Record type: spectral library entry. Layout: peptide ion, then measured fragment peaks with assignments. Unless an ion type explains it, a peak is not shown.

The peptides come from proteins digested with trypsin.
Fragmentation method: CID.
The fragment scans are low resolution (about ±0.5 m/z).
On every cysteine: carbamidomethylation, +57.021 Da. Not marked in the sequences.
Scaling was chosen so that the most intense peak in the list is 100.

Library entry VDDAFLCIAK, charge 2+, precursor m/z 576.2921
215.03	26	b2
302.00	17	a3
329.98	32	b3
373.07	18	a4
401.00	32	b4
491.05	95	y4
492.11	28	y4 isotope
530.10	27	b5-H2O
548.06	47	b5
566.91	76	p-H2O 2+
604.17	100	y5
605.17	44	y5 isotope
660.97	39	b6
661.88	18	b6 isotope
751.16	99	y6
752.17	45	y6 isotope
822.15	35	y7
823.04	22	y7 isotope
934.08	26	b8
937.18	83	y8
938.14	47	y8 isotope
1005.13	34	b9
1006.19	19	b9 isotope
Est. probability: 0.99

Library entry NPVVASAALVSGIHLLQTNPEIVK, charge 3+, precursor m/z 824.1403
774.86	77	y14 2+
800.24	100	y7
801.05	46	y7 isotope
916.40	75	y17 2+
995.96	70	y19 2+
Est. probability: 0.99

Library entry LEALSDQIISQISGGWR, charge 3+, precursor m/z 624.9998
361.10	7	y2
418.03	10	y3
445.57	15	y8 2+
475.02	57	y4
476.06	23	y4 isotope
535.63	15	b10 2+
562.06	81	y5
563.05	36	y5 isotope
647.25	8	b12-H2O 2+
656.36	100	b12 2+
675.11	23	y6
676.19	10	y6 isotope
700.23	65	b13 2+
719.42	14	b14-H2O 2+
756.96	10	b15 2+
849.86	24	b16 2+
870.16	17	b8
871.13	10	b8 isotope
Est. probability: 0.99